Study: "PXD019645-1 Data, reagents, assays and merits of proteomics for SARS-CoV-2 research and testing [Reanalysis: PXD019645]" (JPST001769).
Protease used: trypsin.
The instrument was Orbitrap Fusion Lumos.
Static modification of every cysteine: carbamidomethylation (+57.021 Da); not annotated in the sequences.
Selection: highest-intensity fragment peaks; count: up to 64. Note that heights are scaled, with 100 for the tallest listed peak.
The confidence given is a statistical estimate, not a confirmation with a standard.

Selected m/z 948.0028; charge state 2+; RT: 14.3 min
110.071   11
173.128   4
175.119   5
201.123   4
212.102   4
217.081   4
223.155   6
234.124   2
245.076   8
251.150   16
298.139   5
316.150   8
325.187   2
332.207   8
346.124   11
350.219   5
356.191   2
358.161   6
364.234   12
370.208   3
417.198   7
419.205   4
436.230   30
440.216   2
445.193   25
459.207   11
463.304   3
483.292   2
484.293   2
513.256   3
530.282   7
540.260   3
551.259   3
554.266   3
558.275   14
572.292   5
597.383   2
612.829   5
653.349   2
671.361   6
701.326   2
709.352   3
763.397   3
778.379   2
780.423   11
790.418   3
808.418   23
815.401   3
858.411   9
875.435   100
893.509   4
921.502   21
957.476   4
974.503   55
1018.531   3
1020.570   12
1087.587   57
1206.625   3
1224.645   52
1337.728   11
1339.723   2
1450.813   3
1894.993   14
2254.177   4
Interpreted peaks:
110.071,immonium H
173.128,a2
175.119,y1
201.123,b2
212.102,internal PN
217.081,internal TD
223.155,internal LH-CO
245.076,internal DE
251.150,internal LH
298.139,b3-H2O
316.150,b3
325.187,internal PNI
346.124,internal TDE
350.219,internal HLV
358.161,internal DEI
364.234,internal ILH
417.198,a4
419.205,y3-NH3
436.230,y3
440.216,internal PNID
445.193,b4
459.207,internal TDEI
463.304,internal LHLV
530.282,a5
540.260,b5-H2O
551.259,y4
558.275,b5
612.829,y10(2+)
653.349,b6-H2O
671.361,b6
701.326,internal PNIDNF
778.379,y6
780.423,a7
808.418,b7
858.411,y7-NH3
875.435,y7
893.509,a8
921.502,b8
957.476,y8-NH3
974.503,y8
1020.570,b9
1087.587,y9
1206.625,y10-H2O
1224.645,y10
1337.728,y11
1450.813,y12
1894.993,precursor
Best match: VTDEILHLVPNIDNFR
Confidence: high
Modified residues: none | Precursor error: -2.0 ppm | Share of listed intensity explained: 92% | Cleavages seen: 12 of 15 | Neutral mass: 1893.991 Da